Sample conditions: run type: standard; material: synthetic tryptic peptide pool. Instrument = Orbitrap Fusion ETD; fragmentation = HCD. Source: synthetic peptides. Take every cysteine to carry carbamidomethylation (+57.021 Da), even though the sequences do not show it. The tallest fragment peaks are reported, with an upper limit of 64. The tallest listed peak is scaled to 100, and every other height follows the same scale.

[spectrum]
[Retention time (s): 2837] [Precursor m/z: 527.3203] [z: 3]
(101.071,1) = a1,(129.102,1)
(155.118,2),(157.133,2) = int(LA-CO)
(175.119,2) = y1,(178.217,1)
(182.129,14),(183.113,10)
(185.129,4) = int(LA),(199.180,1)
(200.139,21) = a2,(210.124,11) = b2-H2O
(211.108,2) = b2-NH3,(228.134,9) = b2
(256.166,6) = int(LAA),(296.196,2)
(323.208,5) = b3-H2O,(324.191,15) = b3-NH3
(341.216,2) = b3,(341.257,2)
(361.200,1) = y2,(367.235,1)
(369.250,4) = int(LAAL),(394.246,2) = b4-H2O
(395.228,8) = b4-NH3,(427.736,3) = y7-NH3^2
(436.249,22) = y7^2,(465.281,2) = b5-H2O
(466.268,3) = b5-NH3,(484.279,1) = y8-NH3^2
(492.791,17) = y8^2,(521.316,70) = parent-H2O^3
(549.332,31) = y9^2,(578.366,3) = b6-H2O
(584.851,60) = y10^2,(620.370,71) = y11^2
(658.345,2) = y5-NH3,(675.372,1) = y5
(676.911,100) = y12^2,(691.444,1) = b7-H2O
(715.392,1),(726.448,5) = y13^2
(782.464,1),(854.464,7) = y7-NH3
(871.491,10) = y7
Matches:
1) QVLAALLPVTGRWR: 0.99
Molecular formula: C73H122N22O17 | Calculated monoisotopic mass: 1578.9358 Da | Error: +2.0 ppm | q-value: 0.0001 | Residues whose order the peaks leave open: P8-V9, T10-R12